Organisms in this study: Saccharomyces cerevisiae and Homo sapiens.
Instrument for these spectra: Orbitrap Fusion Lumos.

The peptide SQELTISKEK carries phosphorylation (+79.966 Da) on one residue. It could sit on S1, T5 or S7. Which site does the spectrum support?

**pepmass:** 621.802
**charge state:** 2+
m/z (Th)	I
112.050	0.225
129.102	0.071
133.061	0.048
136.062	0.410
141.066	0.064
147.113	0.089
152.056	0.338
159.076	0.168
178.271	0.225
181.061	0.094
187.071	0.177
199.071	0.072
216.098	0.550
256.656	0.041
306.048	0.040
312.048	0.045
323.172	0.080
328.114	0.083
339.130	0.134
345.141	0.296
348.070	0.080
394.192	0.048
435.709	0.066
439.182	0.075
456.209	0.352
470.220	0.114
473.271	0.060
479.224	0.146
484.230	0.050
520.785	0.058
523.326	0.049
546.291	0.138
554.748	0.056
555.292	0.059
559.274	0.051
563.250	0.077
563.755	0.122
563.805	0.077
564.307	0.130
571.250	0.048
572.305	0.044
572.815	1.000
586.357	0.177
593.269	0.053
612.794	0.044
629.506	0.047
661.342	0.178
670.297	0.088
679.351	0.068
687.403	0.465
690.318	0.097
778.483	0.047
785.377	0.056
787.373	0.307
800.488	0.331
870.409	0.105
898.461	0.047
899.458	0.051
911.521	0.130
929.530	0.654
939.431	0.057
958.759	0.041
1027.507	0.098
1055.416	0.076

It sits on S7: SQELTIS(ph)KEK. With the modification on S7 there is a fit to b5 at 559.274 and y4 at 571.250; with it on T5 there is not. Looking at b2 at 216.098, b3 at 345.141 and y8 at 1027.507, the match is with S7, not with S1.

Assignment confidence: 99%
Peak labels: 129.102: y1-H2O; 147.113: y1; 199.071: b2-NH3; 216.098: b2; 328.114: b3-NH3; 345.141: b3; 473.271: y4-H3PO4; 484.230: b8++; 559.274: b5; 571.250: y4; 572.815: precursor-H3PO4++; 586.357: y5-H3PO4; 612.794: precursor-H2O++; 687.403: y6-H3PO4; 785.377: y6; 800.488: y7-H3PO4; 898.461: y7; 899.458: y7 M+1; 929.530: y8-H3PO4; 1027.507: y8